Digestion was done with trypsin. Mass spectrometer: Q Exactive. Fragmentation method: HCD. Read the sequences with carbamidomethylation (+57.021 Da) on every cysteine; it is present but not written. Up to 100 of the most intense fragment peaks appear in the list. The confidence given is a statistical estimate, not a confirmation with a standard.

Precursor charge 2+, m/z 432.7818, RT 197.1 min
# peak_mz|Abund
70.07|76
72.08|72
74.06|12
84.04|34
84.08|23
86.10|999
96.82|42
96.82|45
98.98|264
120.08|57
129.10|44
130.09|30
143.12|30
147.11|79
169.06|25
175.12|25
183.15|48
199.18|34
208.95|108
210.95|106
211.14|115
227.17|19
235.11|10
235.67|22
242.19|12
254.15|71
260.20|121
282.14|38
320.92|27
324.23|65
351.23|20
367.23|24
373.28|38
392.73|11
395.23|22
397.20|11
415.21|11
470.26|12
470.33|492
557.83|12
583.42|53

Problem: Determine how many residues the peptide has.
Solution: Length: 8 residues.

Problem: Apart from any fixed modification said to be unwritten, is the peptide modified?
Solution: Yes. What should be reported: cyclisation to pyroglutamate on the N-terminus.

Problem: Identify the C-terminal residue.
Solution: Lysine, written K.

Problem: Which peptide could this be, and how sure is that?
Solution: (-17.03)-QGILPLLK (confident)

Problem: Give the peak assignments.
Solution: {"70.07": "imm(P)", "84.04": "a1", "84.08": "imm(K-17)", "86.10": "imm(L/I)", "129.10": "y1-18", "130.09": "y1-17", "147.11": "y1", "169.06": "b2", "183.15": "internal LP-28", "199.18": "internal IL-28", "211.14": "internal LP", "227.17": "internal IL", "235.67": "y4(2+)", "242.19": "y2-18", "254.15": "a3", "260.20": "y2", "282.14": "b3", "324.23": "internal ILP", "367.23": "a4", "373.28": "y3", "395.23": "b4", "470.33": "y4", "583.42": "y5"}

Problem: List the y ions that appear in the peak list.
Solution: y1, y2, y3, y4 and y5.

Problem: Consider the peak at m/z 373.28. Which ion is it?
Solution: m/z 373.28 is y3: the last 3 residues (LLK), charge 1+.